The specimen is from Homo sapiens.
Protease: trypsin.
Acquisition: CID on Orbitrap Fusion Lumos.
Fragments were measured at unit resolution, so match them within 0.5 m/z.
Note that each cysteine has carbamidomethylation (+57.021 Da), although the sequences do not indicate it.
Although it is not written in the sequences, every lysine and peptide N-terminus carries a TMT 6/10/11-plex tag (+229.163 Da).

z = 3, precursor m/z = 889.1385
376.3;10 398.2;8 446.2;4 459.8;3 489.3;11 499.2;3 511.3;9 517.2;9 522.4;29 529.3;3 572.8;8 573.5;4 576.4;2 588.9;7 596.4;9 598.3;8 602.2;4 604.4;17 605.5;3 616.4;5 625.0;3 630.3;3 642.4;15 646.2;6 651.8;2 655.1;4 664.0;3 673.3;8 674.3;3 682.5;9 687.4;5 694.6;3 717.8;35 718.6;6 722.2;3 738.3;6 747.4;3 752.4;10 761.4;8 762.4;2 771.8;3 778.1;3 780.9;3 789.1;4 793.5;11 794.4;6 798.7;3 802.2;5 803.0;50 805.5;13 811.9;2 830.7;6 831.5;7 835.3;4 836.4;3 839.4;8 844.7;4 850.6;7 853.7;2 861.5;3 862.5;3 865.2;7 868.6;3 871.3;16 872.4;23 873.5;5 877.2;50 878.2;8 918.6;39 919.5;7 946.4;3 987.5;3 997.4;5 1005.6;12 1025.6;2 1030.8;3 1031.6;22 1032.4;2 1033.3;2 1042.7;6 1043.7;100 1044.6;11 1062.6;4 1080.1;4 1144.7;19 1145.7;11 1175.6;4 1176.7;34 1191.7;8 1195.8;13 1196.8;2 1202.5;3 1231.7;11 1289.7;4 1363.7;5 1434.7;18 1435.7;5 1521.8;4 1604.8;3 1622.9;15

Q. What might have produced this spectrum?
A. GLEIYISGEGDASTPDNLDLK
Est. probability: 99%

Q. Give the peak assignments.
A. 376.3 is y(1), 489.3 is y(2), 511.3 is b(3)-18, 522.4 is y(7)^2, 529.3 is b(3), 596.4 is b(9)^2, 604.4 is y(3), 605.5 is y(3)+i, 642.4 is b(4), 682.5 is b(11)^2, 717.8 is b(12)^2, 752.4 is b(13)-18^2, 761.4 is b(13)^2, 793.5 is y(13)-18^2, 805.5 is b(5), 918.6 is b(6), 919.5 is b(6)+i, 1005.6 is b(7), 1025.6 is y(7)-18, 1031.6 is b(18)^2, 1043.7 is y(7), 1062.6 is b(8), 1144.7 is y(8), 1191.7 is b(9), 1231.7 is y(9), 1363.7 is b(11), 1434.7 is b(12), 1435.7 is b(12)+i, 1521.8 is b(13), 1604.8 is b(14)-18, 1622.9 is b(14)

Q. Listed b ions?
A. b3, b4, b5, b6, b7, b8, b9, b11, b12, b13, b14 and b18.

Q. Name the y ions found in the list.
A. y1, y2, y3, y7, y8 and y9.

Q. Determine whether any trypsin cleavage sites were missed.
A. None were missed.

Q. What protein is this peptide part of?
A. Midasin (MDN1, Q9NU22), residues 2307 to 2327.